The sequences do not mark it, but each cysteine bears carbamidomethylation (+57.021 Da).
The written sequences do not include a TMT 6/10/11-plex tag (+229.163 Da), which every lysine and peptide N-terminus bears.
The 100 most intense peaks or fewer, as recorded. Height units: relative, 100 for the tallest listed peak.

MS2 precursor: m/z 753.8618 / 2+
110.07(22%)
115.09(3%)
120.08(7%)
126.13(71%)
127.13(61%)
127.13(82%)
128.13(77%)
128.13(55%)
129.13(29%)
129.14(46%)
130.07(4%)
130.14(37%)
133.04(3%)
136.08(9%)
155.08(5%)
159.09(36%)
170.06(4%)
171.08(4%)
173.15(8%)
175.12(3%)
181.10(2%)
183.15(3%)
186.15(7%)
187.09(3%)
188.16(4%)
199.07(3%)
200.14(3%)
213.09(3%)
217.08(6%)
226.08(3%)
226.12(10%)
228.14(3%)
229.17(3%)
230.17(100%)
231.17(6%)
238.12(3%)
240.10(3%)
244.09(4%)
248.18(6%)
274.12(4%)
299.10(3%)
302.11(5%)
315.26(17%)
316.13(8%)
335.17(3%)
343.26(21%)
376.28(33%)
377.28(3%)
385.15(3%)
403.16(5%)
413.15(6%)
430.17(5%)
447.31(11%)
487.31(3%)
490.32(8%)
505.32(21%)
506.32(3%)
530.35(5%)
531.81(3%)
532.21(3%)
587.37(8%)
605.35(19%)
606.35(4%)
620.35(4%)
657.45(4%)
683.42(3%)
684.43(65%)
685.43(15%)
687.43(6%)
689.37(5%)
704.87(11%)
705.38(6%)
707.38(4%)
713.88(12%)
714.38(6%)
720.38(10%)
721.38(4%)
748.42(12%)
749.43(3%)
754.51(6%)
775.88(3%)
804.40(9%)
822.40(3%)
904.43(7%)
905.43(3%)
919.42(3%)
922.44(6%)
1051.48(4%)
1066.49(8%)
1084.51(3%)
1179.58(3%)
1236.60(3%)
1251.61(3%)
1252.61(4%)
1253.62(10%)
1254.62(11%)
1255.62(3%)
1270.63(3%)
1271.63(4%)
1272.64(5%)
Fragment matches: {"120.08": "F immonium", "126.13": "reporter ion", "127.13": "reporter ion", "127.13": "reporter ion", "128.13": "reporter ion", "128.13": "reporter ion", "129.13": "reporter ion", "129.14": "reporter ion", "130.14": "reporter ion", "230.17": "intact tag", "231.17": "intact tag isotope", "315.26": "a1", "343.26": "b1", "376.28": "y1", "377.28": "y1 isotope", "487.31": "y2-H2O", "490.32": "b2", "505.32": "y2", "506.32": "y2 isotope", "605.35": "b3", "606.35": "b3 isotope", "620.35": "y3", "689.37": "y4-H3PO4", "704.87": "parent-H3PO4(2+)", "705.38": "parent-H3PO4(2+) isotope", "720.38": "b4", "721.38": "b4 isotope", "804.40": "y5-H3PO4", "904.43": "b6-H3PO4", "905.43": "b6-H3PO4 isotope", "919.42": "y6-H3PO4", "1066.49": "y7-H3PO4"}
Proposed peptide: LFDDS(ph)DEK
Match confidence: confident
Runners-up: none in contention
PTMs: phosphorylation on S5; Elemental formula: C57[13C]8H102N11[15N]2O25P; Calculated monoisotopic mass: 1505.7057 Da; Error: +2.3 ppm; Bonds covered: 7 of 7; Protein's organism: Mus musculus; Order not shown by the fragments: none

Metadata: The sample comes from Mus musculus. Sample details: strain: C57BL/6J; material: pancreatic islets.